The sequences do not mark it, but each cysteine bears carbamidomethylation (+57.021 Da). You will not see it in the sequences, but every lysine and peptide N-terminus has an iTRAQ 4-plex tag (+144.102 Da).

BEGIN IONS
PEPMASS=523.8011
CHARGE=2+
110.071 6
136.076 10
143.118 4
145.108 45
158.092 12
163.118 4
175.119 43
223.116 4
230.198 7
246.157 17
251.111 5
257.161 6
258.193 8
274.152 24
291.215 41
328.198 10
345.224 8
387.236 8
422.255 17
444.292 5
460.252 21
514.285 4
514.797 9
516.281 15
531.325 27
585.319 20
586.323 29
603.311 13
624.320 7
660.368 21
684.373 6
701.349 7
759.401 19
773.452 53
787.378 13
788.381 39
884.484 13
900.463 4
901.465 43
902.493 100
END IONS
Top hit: ELESVGIR
Assignment confidence: high, 99%
Mods: only the fixed ones | Calculated mass: 1045.5890 Da | Matched intensity: 46% | Protein match: Developmentally-regulated GTP-binding protein 2 (Drg2, Q9QXB9) | Position in protein: 162-169 | Species: Mus musculus
Peaks accounted for: intact tag 145.108 | y1-17 158.092 | y1 175.119 | a1 246.157 | y5-18^2 257.161 | b1 274.152 | y3-17 328.198 | y3 345.224 | b2 387.236 | y4 444.292 | precursor-18^2 514.797 | b3 516.281 | y5 531.325 | b4 603.311 | y6 660.368 | b5-18 684.373 | b6 759.401 | y7 773.452

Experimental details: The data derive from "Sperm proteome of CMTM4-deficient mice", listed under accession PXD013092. Taxonomy: Mus musculus. The digesting enzyme was trypsin. Note that the instrument was Q Exactive.